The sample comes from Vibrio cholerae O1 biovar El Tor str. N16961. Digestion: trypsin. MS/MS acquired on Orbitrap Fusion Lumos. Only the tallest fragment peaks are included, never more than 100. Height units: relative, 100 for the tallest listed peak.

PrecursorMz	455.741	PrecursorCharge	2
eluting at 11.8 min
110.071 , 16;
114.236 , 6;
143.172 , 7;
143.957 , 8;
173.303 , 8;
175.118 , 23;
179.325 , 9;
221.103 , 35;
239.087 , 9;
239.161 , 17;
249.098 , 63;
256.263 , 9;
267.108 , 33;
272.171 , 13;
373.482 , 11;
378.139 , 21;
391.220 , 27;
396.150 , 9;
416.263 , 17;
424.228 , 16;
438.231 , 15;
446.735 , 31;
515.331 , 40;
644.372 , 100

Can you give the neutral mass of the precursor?
By the relation M = (m/z − 1.00728) × 2, M is 909.467 Da.

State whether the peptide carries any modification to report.
No, there is none to report.

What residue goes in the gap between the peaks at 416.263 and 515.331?
The gap amounts to 99.068; the matching residue is valine (V) at residue mass 99.068.

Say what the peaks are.
110.071 imm H, 175.118 y1, 249.098 b2-H2O, 267.108 b2, 378.139 b3-H2O, 391.220 y6++, 396.150 b3, 416.263 y3, 446.735 p-H2O++, 515.331 y4, 644.372 y5

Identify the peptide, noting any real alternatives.
EHEVQIR
Probability correct: 99%

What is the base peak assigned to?
The ion y5 gives the peak at m/z 644.372; it corresponds to the last 5 residues (EVQIR), charge 1+.

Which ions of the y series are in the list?
y1, y3, y4, y5 and y6.

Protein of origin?
Ribosome-binding factor A (rbfA, Q9KU79), residues 72 to 78.